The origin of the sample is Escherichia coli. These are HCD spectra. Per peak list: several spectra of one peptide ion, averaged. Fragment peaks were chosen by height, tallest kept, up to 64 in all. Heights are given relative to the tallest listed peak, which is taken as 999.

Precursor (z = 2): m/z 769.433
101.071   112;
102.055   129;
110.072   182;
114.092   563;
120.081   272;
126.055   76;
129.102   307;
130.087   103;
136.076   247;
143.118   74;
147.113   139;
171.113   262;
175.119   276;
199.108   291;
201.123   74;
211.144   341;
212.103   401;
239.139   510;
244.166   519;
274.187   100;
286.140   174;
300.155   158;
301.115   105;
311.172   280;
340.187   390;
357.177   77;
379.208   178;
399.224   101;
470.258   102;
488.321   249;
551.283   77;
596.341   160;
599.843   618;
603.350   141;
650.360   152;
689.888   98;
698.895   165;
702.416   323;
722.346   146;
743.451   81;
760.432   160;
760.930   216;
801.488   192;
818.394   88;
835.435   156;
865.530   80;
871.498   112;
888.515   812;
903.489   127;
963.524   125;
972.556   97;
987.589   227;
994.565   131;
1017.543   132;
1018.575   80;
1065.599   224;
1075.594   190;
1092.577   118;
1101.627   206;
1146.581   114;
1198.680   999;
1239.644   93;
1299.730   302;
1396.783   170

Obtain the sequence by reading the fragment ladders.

Since the precursor at m/z 769.433 has charge 2+, its neutral mass is 1536.851 Da.

y ladder, read from the C-terminal end, beginning with water plus a proton (19.018):
y1 175.119: +156.101 = R
y2 274.187: +99.068 = V
y4 488.321: +214.134 = a gap that fits L/I + T (order open)
y5 603.350: +115.029 = D
y6 702.416: +99.066 = V
y7 801.488: +99.072 = V
y8 888.515: +87.027 = S
y9 987.589: +99.074 = V
y10 1101.627: +114.038 = N
y11 1198.680: +97.053 = P
y12 1299.730: +101.050 = T
y13 1396.783: +97.053 = P
What remains between the final y ion and the whole peptide (MH+)? 141.08 = V with the terminal +42.01

b ions read from the N-terminal end; the starting point is a proton (1.007):
b 239.139: +238.132 = residues not identified by this step
b 340.187: +101.048 = T
b 551.283: +211.096 = a gap that fits N + P (order open)

Sequence with mass gaps: [Acetyl]-VPTPNVSVVD[214.134]VR.

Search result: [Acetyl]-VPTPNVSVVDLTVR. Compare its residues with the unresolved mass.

The gap of 214.134 is LT, calculated 214.132.
The whole peptide comes to 1536.851 Da, against 1536.851 measured.

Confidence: high, 99%
Assignments: 175.119 y1 +R, 274.187 y2 +V, 488.321 y4 +LT, 603.350 y5 +D, 702.416 y6 +V, 801.488 y7 +V, 888.515 y8 +S, 987.589 y9 +V, 1101.627 y10 +N, 1198.680 y11 +P, 599.843 y11++, 1299.730 y12 +T, 1396.783 y13 +P, 698.895 y13++, 239.139 b2 +[Acetyl]-VP, 340.187 b3 +T, 551.283 b5 +PN, 871.498 y8-NH3, 689.888 y13-H2O++, 114.092 a1, 211.144 a2, 760.432 parent-H2O++, 171.113 internal-PT-CO, 199.108 internal-PT, 201.123 internal-TV, 212.103 internal-PN, 311.172 internal-PNV, 596.341 internal-PNVSVV, 760.930 parent-H2O++ M+1